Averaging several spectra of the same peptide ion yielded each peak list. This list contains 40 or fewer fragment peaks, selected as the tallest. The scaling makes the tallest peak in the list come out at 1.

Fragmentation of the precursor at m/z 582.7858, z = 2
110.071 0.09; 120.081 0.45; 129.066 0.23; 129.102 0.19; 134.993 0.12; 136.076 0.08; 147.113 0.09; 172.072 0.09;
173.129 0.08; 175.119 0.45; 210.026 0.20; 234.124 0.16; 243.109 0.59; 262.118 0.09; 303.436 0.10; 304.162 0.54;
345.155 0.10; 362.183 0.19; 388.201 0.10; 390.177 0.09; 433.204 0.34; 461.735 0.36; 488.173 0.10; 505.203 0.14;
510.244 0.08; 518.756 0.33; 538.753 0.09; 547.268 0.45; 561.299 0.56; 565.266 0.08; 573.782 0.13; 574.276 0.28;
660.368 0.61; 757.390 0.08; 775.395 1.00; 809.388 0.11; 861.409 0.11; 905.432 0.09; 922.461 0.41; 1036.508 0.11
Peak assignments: y1 175.119, y2 304.162, y3 433.204, y4 561.299, y5 660.368, y6 775.395, y6 2+ 388.201, y7 922.461, y7 2+ 461.735, y8 1036.508, y8 2+ 518.756, y9 2+ 547.268, b2 129.066, b3 243.109, b4 390.177, b5 505.203, b8 861.409, y6-H2O 757.390, y7-NH3 905.432, y8-NH3 2+ 510.244, y9-NH3 2+ 538.753, b5-NH3 488.173, a4 362.183, precursor-H2O 2+ 573.782, precursor-NH3 2+ 574.276, int(GN) 172.072, int(NF-CO) 234.124, int(NF) 262.118, immonium F 120.081
Hits:
- AGNFDVKEER - 99%
PTMs: none
Elemental formula: C49H77N15O18
Theoretical neutral mass: 1163.5571 Da
Share of listed intensity explained: 87%

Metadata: The sample was taken from Escherichia coli. MS/MS fragmentation: HCD.